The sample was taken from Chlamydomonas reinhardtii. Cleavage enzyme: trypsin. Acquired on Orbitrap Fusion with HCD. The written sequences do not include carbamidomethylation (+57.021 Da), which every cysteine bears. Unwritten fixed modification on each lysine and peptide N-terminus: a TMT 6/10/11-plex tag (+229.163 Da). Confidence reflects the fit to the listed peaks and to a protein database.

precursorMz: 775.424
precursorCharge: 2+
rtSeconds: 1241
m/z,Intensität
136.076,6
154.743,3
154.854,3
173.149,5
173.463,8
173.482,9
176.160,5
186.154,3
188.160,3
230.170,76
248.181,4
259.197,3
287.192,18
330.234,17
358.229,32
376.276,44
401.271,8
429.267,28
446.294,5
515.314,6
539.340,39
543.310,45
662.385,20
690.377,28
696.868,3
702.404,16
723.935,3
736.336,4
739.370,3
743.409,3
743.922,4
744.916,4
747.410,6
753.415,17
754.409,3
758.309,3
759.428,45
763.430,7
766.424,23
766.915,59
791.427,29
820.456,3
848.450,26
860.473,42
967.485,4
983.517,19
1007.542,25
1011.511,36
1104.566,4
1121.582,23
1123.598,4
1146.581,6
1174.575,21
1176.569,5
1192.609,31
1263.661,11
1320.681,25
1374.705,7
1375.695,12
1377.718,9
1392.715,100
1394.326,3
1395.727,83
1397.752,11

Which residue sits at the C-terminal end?
K = lysine.

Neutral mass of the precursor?
First m/z − 1.00728, then × 2: 1548.833 Da.

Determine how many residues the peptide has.
The peptide is 10 residues long.

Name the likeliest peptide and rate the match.
GAANFTGYYK
Assignment confidence: near certain
Competing matches: n/a

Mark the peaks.
136.076  Y immonium
230.170  whole tag
259.197  a1+
287.192  b1+
330.234  a2+
358.229  b2+
376.276  y1+
401.271  a3+
429.267  b3+
515.314  a4+
539.340  y2+
543.310  b4+
662.385  a5+
690.377  b5+
702.404  y3+
759.428  y4+
763.430  a6+
766.424  p-H2O++
766.915  p-NH3++
791.427  b6+
820.456  a7+
848.450  b7+
860.473  y5+
983.517  a8+
1007.542  y6+
1011.511  b8+
1104.566  y7-NH3+
1121.582  y7+
1146.581  a9+
1174.575  b9+
1263.661  y9+

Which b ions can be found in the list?
b1, b2, b3, b4, b5, b6, b7, b8 and b9.

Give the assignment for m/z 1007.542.
m/z 1007.542, ion y6+, the last 6 residues (FTGYYK), charge 1+.

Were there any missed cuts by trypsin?
No.

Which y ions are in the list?
y1, y2, y3, y4, y5, y6, y7 and y9.